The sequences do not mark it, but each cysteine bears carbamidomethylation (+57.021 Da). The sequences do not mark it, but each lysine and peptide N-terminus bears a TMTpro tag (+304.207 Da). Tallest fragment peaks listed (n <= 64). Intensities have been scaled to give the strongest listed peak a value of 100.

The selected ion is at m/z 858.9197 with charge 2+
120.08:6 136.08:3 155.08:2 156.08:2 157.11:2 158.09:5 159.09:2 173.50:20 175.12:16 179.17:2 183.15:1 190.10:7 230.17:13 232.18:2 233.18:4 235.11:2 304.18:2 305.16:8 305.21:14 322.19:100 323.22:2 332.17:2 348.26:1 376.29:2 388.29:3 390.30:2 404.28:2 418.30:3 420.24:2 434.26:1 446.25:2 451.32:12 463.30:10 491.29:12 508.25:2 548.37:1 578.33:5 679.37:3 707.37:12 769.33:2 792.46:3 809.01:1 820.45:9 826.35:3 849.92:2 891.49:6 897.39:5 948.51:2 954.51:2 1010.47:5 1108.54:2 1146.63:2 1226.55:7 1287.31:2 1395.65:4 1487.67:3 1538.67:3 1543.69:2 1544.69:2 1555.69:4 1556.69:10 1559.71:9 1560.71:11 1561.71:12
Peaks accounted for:
ion	m/z
y1 +R	175.12
y2 +F	322.19
y4 +AD	508.25
y6 +CT	769.33
y7 +G	826.35
y8 +A	897.39
y9 +L	1010.47
y11 +SE	1226.55
b1 +W	491.29
b2 +S	578.33
b3 +E	707.37
b4 +L	820.45
b5 +A	891.49
b6 +G	948.51
b7 +C	1108.54
b10 +TAD	1395.65
y1-H2O	157.11
y1-NH3	158.09
y2-H2O	304.18
y2-NH3	305.16
a1	463.30
a3	679.37
a4	792.46
prec-H2O^2+	849.92
Imm-F	120.08
Imm-W	159.09
tag ion	305.21
Sequence: WSELAGCTADFR [secure, 99%]
Molecular formula: C69[13C]7H114N18[15N]2O23S
Mass error: -0.8 ppm
Explained intensity: 61%
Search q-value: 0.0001
Taxon: Rattus norvegicus
Residues the ladder does not order: A9-D10

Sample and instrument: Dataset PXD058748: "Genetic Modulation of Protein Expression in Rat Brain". The sample was obtained from Rattus norvegicus. Recorded for this sample: material: whole brain. Protease used: trypsin. Acquisition details: instrument Orbitrap Fusion, fragmentation HCD.